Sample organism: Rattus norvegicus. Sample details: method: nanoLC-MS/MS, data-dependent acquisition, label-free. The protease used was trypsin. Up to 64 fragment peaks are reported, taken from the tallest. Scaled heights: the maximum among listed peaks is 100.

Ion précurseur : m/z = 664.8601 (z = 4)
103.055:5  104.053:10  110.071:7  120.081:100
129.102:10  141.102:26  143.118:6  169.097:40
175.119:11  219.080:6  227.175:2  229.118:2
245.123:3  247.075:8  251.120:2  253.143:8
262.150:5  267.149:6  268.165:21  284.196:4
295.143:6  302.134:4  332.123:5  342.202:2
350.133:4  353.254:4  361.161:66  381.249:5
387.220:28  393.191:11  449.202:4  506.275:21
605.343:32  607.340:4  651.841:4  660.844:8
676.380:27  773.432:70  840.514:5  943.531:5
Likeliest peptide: KKELLLDMFSDVFFGIPAVLMSR 99%
Chemical formula: C124H198N28O32S2; Theoretical neutral mass: 2655.4168 Da; Mass error: -2.1 ppm; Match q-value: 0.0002; Order not shown by the fragments: E3-D7, M8-D11, V12-F14, G15-I16
Annotated peaks: 104.053 (Imm-M), 120.081 (Imm-F), 129.102 (b2²⁺), 141.102 (internal-PA-CO), 169.097 (internal-PA), 175.119 (y1), 219.080 (internal-MS), 227.175 (internal-LL), 229.118 (internal-LD), 245.123 (y2-NH3), 247.075 (internal-DM), 262.150 (y2), 267.149 (internal-FF-CO), 268.165 (internal-GIP), 284.196 (internal-AVL), 295.143 (internal-FF), 302.134 (internal-SDV), 332.123 (internal-FSD-H2O), 342.202 (internal-LLD), 350.133 (internal-FSD), 381.249 (internal-IPAV), 387.220 (y7²⁺), 393.191 (y3), 449.202 (internal-FSDV), 506.275 (y4), 605.343 (y5), 651.841 (b11-H2O²⁺), 660.844 (b11²⁺), 676.380 (y6), 773.432 (y7), 840.514 (b7), 943.531 (y9)